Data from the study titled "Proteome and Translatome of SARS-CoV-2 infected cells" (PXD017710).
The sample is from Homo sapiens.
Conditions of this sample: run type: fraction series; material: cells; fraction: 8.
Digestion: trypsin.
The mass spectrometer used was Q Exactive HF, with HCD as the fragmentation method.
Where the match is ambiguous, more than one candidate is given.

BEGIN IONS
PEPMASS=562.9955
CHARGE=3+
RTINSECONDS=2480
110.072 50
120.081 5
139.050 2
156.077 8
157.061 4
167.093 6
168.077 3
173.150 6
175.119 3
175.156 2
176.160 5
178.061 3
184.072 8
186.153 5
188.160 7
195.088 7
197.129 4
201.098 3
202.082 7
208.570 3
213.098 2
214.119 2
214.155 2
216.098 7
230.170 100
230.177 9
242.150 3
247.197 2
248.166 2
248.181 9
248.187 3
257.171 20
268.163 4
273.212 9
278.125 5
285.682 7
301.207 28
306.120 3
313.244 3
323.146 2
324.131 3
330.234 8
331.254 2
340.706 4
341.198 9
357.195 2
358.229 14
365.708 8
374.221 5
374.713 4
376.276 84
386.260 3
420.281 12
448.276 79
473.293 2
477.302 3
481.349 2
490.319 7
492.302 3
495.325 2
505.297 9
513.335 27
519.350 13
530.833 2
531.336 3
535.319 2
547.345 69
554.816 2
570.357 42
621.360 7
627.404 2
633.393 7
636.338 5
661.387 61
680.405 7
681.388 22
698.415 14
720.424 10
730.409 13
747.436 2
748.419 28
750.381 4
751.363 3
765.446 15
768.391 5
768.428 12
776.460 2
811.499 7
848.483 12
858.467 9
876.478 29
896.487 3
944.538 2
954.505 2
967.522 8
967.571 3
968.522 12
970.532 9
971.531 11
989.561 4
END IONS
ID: [+229.1629]-AFVNSQIQGHK[+229.1629]
Conf.: 99%
Calculated monoisotopic mass: 1685.9619 Da
Precursor error: +1.7 ppm
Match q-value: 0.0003
Protein: Sorting nexin-8 (SNX8, Q9Y5X2)
Observed mass: 1685.965 Da
Residues whose order the peaks leave open: none
Marked peaks: y1+ (376.276), y2+ (513.335), y2++ (257.171), y3+ (570.357), y3++ (285.682), y4+ (698.415), y5+ (811.499), b1+ (301.207), b2+ (448.276), b3+ (547.345), b4+ (661.387), b5+ (748.419), b6+ (876.478), b7+ (989.561), y2-H2O+ (495.325), y4-H2O+ (680.405), y4-NH3+ (681.388), y4-NH3++ (341.198), b5-H2O+ (730.409), b6-H2O+ (858.467), a1+ (273.212), a2+ (420.281), a3+ (519.350), a4+ (633.393), a5+ (720.424), a6+ (848.483), internal-GH-CO (167.093), internal-NS-H2O (184.072), internal-GH (195.088), internal-NS (202.082), internal-VN (214.119), internal-QI-CO (214.155), internal-SQ (216.098), internal-QI (242.150), internal-QGH (323.146), imm(H) (110.072), imm(F) (120.081), cleaved tag (230.170)